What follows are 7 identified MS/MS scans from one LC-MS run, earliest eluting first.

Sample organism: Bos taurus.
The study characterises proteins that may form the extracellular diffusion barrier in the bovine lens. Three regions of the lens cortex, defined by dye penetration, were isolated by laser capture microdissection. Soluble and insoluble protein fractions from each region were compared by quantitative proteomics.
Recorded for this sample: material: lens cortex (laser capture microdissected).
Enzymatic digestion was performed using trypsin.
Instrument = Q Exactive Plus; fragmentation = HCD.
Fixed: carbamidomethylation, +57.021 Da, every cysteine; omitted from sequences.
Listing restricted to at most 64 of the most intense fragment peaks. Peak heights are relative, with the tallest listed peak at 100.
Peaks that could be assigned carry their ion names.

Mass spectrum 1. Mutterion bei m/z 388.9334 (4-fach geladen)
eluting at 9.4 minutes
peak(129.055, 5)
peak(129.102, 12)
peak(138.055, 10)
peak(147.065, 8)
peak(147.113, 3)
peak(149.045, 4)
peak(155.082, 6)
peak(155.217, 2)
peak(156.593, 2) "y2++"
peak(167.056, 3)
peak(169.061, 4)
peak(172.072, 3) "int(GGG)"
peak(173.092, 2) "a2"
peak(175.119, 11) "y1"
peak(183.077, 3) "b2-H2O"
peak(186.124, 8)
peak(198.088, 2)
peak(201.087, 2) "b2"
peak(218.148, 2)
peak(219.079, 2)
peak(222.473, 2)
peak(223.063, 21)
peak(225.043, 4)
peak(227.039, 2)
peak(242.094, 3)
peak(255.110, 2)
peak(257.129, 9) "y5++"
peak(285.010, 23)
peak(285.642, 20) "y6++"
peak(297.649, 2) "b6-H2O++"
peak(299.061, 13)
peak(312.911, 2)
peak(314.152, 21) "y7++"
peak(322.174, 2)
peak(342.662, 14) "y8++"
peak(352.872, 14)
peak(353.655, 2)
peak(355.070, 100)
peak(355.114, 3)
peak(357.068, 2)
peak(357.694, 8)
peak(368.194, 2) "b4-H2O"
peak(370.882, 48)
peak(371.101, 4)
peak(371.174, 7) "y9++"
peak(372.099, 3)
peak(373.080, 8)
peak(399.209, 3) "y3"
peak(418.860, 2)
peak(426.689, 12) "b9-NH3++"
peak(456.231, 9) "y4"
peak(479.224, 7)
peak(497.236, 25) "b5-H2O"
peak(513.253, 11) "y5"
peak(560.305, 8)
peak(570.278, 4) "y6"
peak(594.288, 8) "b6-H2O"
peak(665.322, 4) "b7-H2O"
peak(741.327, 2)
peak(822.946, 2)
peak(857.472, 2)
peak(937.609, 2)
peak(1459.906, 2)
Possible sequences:
#1 EAGKEPAEGGGGGGSHR, probability 99%
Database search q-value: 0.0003; Neutral mass: 1551.704 Da

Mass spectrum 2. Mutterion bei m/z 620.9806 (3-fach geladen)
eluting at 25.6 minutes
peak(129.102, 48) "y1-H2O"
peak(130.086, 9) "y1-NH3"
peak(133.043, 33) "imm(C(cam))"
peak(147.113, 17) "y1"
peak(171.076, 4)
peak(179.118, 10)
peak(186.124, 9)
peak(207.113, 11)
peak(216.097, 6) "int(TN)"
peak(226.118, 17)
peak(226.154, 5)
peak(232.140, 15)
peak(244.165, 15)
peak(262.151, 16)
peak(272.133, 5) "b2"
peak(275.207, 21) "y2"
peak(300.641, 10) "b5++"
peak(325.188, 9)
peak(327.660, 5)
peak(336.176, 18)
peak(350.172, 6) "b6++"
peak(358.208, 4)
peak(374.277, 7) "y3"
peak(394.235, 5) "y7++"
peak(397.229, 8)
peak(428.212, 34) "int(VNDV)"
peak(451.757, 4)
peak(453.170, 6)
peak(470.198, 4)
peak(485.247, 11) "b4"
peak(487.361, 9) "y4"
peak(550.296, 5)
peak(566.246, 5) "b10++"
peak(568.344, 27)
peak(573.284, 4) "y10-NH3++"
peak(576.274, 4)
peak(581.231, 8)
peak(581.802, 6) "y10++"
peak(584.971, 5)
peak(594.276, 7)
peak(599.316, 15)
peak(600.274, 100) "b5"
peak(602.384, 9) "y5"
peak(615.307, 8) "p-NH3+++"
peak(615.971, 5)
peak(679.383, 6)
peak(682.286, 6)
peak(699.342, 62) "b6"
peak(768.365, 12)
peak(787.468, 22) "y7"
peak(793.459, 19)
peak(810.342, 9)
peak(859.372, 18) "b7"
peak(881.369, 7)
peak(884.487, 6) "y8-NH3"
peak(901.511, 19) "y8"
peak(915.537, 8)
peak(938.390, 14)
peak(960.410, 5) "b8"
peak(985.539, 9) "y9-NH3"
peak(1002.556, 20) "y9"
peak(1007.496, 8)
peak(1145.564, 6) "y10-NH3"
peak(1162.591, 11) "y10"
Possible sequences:
#1 DRVNDVCTNGQDLVKK, probability 99%
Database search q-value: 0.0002; Neutral mass: 1859.920 Da

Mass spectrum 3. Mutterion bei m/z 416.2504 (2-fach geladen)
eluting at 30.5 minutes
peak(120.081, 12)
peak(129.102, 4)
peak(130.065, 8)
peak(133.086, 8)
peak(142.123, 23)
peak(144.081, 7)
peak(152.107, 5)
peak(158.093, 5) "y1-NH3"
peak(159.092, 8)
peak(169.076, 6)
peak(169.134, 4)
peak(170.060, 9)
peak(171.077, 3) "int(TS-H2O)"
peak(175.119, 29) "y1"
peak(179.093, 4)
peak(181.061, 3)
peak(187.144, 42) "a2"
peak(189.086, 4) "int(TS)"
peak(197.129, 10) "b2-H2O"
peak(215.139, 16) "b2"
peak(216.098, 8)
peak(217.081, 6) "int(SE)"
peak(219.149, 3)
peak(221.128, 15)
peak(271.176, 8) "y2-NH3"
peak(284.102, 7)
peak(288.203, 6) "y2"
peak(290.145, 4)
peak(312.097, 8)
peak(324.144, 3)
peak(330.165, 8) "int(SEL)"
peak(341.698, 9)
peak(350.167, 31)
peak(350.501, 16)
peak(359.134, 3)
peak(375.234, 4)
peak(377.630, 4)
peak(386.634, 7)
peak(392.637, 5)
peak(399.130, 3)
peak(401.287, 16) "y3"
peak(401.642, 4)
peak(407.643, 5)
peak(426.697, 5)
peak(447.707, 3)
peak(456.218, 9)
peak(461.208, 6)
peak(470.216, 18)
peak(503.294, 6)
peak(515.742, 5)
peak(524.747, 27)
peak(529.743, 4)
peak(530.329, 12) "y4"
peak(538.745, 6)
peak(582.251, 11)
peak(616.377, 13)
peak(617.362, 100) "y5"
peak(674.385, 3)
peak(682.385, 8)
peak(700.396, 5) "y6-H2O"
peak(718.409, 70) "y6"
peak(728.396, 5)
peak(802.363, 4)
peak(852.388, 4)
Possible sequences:
#1 ITSELLR, probability 99%
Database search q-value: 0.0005; Neutral mass: 830.486 Da

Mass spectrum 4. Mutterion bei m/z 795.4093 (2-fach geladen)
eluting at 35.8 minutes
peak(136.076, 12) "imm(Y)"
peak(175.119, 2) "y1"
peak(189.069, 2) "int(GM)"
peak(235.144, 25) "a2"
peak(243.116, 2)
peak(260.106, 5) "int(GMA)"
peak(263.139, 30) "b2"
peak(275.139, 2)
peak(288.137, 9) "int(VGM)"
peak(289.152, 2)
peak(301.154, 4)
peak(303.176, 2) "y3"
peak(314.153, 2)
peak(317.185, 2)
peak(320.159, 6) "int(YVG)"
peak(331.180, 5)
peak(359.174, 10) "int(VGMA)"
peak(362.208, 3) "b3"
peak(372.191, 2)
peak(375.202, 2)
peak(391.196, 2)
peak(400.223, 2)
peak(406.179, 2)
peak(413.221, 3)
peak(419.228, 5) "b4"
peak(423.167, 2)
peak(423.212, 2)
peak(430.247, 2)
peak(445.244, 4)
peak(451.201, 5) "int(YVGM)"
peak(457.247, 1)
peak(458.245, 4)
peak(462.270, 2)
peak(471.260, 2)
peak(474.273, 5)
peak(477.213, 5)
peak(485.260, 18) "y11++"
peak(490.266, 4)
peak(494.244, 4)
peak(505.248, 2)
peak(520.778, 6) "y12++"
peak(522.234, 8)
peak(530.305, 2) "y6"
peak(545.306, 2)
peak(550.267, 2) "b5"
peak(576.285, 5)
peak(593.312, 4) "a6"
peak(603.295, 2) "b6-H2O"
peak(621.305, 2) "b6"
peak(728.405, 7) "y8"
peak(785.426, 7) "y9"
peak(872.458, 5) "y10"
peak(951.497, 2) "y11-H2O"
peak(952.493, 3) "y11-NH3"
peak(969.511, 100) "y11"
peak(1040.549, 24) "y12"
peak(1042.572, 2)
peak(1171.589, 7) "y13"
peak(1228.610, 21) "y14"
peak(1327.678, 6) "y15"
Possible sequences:
#1 VYVGMAPSGPTGGLGAR, probability 99%
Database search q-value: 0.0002; Neutral mass: 1588.804 Da

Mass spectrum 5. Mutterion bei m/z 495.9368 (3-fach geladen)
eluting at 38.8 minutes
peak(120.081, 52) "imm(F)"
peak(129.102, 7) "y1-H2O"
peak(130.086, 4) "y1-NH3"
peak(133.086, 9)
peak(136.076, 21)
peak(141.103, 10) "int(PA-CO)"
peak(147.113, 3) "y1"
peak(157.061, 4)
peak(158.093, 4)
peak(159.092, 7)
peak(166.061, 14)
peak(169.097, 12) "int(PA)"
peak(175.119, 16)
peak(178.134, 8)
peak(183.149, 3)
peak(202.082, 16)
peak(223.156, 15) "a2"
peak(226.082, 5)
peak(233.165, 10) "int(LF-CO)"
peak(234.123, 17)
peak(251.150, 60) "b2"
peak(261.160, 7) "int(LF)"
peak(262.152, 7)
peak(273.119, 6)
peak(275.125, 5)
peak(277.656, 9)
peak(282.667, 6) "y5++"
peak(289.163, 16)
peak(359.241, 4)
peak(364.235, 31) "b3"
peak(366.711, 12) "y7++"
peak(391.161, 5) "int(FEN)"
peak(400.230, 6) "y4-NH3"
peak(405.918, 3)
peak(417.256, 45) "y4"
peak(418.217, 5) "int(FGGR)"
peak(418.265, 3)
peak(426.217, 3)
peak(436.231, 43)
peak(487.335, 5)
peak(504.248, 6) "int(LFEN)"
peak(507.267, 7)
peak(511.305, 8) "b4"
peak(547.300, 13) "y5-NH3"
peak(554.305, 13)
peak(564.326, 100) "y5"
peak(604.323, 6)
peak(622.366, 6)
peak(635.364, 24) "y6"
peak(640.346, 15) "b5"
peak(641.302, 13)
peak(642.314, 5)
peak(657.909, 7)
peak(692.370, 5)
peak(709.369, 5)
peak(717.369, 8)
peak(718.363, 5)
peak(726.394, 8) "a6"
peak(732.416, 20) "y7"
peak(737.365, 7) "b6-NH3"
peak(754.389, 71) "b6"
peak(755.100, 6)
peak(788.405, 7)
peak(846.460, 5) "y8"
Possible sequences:
#1 LHLFENPAFGGRK, probability 99%
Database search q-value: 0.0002; Neutral mass: 1484.789 Da

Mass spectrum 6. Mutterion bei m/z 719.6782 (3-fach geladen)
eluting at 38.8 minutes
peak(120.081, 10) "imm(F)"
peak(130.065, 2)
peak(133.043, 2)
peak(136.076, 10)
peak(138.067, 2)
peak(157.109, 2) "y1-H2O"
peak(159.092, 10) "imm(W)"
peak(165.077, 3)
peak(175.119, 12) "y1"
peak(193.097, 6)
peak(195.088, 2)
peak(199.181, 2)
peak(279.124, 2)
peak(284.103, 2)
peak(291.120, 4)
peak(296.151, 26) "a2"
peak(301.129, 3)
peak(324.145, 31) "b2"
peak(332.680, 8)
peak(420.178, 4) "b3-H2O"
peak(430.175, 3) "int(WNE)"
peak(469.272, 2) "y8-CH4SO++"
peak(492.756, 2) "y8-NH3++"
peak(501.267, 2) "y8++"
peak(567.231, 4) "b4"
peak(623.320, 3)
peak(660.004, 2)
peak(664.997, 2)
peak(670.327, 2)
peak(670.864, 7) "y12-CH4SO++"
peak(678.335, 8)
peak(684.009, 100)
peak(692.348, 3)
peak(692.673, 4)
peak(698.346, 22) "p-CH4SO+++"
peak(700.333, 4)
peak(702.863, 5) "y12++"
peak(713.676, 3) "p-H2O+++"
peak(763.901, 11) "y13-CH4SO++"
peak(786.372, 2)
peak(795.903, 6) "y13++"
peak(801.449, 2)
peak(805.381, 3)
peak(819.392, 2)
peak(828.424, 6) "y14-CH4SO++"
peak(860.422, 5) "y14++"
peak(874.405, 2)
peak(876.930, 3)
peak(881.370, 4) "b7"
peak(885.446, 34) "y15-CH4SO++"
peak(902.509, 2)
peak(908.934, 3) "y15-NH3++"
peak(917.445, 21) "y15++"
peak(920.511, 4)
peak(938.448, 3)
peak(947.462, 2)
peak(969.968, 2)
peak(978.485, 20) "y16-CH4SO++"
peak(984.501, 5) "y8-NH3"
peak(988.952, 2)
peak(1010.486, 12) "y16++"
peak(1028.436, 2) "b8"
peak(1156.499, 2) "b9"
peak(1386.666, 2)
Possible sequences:
#1 HWNEWGAFQPQM(+15.99)QAVRR, probability 99%
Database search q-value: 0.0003; Neutral mass: 2156.013 Da

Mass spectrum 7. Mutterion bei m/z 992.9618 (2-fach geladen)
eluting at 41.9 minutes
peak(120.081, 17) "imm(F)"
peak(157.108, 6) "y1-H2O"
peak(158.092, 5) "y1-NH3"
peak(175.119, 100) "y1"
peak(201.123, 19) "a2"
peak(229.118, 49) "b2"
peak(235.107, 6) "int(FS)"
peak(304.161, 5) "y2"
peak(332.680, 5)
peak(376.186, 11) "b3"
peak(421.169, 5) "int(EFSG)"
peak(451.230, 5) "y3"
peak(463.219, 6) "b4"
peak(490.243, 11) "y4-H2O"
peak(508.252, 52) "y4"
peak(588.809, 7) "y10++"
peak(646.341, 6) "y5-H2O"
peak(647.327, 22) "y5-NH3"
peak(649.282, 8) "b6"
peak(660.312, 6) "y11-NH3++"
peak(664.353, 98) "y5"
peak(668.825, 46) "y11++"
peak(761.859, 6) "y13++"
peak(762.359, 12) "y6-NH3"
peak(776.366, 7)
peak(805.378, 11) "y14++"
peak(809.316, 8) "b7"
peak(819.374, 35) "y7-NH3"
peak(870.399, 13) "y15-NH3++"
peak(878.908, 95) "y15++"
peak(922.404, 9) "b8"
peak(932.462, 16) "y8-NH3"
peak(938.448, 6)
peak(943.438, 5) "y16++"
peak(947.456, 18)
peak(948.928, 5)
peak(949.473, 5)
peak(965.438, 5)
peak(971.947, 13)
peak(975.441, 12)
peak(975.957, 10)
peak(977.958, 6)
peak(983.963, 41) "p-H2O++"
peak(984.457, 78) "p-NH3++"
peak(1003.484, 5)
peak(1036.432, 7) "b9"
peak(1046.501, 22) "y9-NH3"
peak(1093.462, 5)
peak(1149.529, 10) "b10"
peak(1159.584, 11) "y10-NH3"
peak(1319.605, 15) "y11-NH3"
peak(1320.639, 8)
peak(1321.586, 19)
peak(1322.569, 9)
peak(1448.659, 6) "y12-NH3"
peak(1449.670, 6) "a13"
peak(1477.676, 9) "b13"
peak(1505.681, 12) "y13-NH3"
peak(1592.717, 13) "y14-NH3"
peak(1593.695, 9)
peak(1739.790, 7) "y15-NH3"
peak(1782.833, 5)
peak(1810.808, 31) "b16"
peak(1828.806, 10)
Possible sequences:
#1 VEFSGECLNLGDRGFER, probability 99%
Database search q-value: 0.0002; Neutral mass: 1983.909 Da